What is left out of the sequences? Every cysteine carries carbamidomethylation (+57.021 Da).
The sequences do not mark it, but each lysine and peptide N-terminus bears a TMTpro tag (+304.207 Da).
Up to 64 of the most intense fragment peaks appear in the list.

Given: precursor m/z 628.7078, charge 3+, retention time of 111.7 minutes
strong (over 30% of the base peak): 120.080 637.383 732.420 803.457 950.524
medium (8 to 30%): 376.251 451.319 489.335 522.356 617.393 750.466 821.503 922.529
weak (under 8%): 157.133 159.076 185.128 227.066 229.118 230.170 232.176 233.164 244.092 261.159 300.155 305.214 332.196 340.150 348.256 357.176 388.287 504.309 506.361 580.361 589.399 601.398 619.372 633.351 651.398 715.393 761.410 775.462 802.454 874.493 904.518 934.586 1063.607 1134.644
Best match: ALQDAFLAIDAK, confident, 99%
Modified residues: only the fixed ones; Matched intensity: 93%; Bond coverage: 11 of 11; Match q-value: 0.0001; Taxon: Mus musculus; Measured neutral mass: 1883.102 Da; Order taken from the database: none
Marked peaks:
* 120.080 = F immonium
* 157.133 = int(LA-CO)
* 185.128 = int(LA)
* 229.118 = int(ID)
* 233.164 = int(FL-CO)
* 244.092 = int(QD)
* 261.159 = int(FL)
* 300.155 = int(AID)
* 305.214 = cleaved tag
* 332.196 = int(AFL)
* 348.256 = a1
* 357.176 = int(LQD)
* 376.251 = b1
* 451.319 = y1
* 489.335 = b2
* 522.356 = y2
* 589.399 = a3
* 617.393 = b3
* 619.372 = y3-H2O
* 637.383 = y3
* 715.393 = b4-NH3
* 732.420 = b4
* 750.466 = y4
* 775.462 = a5
* 803.457 = b5
* 821.503 = y5
* 922.529 = a6
* 934.586 = y6
* 950.524 = b6
* 1063.607 = b7
* 1134.644 = b8

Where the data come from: Source species: Mus musculus. Sample details: material: chondrocytes; extract: total protein (unenriched); fraction: 10. Enzyme: trypsin. Instrument of acquisition: Orbitrap Fusion Lumos.